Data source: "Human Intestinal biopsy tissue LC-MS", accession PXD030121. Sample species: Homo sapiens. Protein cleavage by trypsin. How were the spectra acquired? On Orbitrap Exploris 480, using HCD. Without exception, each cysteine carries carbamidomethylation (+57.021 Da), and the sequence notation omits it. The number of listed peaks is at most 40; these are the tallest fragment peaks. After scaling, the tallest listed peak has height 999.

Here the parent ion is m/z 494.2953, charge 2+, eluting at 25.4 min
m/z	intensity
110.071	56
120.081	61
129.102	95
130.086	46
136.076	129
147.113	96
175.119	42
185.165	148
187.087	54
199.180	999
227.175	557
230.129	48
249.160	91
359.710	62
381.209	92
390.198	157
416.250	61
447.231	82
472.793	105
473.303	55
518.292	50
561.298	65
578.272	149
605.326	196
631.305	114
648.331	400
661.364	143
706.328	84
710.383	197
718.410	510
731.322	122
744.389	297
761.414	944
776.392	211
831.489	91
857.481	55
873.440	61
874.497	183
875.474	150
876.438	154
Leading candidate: LLLSK[Carbamyl]GADK - high, 90%
Formula: C43H78N12O14; Explained intensity: 57%; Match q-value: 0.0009; Taxon: Homo sapiens; Neutral mass: 986.576 Da; Residues whose order the peaks leave open: G6-D8
What each peak is: 199.180 is a2, 761.414 is y7, 227.175 is b2, 648.331 is y6, 744.389 is y7-NH3, 874.497 is y8, 390.198 is y4, 631.305 is y6-NH3, 147.113 is y1, 129.102 is y1-H2O, 381.209 is y7²⁺, 561.298 is y5, 187.087 is y4-NH3²⁺, 130.086 is y1-NH3